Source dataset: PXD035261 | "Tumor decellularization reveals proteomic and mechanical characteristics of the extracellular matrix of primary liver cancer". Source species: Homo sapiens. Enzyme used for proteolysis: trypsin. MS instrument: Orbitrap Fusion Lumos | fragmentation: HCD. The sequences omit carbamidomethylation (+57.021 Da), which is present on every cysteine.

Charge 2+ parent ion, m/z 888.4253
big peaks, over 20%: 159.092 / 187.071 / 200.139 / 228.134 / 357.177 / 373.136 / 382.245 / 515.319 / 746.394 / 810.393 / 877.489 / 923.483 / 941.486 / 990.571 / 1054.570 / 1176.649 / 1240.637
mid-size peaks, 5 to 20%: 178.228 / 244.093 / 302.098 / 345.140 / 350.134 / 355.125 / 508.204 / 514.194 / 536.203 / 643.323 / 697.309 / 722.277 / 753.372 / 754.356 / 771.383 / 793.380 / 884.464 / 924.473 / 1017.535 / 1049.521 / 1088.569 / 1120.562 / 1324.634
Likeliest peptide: ADGEYWLGLQNM[Oxidation]HLL
Match probability: 99%
Modified residues: oxidation on M12
Molecular formula: C80H118N20O24S
Theoretical neutral mass: 1774.8349 Da
Precursor error: +0.7 ppm
Bond coverage: 10 of 14
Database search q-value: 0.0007
Protein match: Microfibril-associated glycoprotein 4 (MFAP4, P55083)
Residues: 106-120
Precursor neutral mass: 1774.836 Da
Peptide ends: one end was not made by the enzyme
Order not shown by the fragments: A1-D2, N11-M12, H13-L15
Ion assignments: 941.486 = y8 | 1054.570 = y9 | 877.489 = y8-64 | 990.571 = y9-64 | 187.071 = b2 | 382.245 = y3 | 1176.649 = y10-64 | 373.136 = b4 | 159.092 = immonium W | 643.323 = y5 | 884.464 = y7 | 244.093 = b3 | 722.277 = b6 | 350.134 = internal-GEY | 754.356 = y6-17 | 302.098 = internal-DGE | 771.383 = y6 | 345.140 = a4 | 508.204 = a5 | 536.203 = b5 | 355.125 = b4-18